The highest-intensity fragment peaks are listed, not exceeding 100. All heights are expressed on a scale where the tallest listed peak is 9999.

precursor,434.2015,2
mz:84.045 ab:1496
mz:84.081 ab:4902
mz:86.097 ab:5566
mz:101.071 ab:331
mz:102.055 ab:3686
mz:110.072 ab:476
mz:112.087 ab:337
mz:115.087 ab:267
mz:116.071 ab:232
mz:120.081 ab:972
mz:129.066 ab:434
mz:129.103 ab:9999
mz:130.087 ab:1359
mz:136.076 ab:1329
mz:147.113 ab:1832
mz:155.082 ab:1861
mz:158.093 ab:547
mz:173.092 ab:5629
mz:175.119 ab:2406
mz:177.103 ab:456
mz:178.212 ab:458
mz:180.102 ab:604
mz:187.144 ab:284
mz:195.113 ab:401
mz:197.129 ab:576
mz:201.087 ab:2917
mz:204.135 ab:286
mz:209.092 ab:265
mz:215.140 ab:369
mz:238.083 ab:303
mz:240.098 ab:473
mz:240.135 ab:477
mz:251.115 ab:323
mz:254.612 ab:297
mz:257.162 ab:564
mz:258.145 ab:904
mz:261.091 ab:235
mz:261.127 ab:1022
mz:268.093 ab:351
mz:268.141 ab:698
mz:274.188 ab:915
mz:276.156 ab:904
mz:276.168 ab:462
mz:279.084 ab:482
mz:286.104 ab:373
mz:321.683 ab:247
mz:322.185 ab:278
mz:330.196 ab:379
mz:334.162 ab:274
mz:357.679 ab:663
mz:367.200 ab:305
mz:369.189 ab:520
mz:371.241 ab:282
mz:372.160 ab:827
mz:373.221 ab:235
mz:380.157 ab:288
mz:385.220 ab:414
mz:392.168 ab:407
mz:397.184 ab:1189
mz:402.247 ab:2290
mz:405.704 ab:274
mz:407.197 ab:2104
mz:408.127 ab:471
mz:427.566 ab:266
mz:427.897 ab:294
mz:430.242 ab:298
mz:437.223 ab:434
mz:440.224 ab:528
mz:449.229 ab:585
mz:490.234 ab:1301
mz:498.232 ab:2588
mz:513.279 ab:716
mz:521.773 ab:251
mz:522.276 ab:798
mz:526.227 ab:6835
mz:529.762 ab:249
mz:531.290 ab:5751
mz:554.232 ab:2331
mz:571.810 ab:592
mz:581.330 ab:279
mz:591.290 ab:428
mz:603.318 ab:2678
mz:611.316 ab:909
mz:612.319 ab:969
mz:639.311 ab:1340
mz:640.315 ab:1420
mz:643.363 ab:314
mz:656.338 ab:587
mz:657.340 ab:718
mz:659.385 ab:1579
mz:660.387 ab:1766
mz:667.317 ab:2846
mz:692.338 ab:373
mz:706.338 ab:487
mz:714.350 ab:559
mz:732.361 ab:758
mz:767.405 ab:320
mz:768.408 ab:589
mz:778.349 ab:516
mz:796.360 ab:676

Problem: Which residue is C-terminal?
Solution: The residue is lysine (K).

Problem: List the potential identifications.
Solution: AEIM[+15.9949]MEK
Confidence: 98%

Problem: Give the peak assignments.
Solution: 129.103 y(1)-H2O | 173.092 a(2) | 86.097 L/I immonium | 84.081 K-NH3 immonium | 102.055 E immonium | 201.087 b(2) | 667.317 y(5) | 603.318 y(5)-CH4SO | 554.232 y(4) | 407.197 y(3) | 147.113 y(1) | 84.045 E-H2O immonium | 130.087 y(1)-NH3 | 490.234 y(4)-CH4SO | 276.156 y(2) | 258.145 y(2)-H2O | 732.361 y(6)-CH4SO | 796.360 y(6) | 778.349 y(6)-H2O | 408.127 internal M[+15.9949]ME | 392.168 internal IM[+15.9949]M | 334.162 y(5)++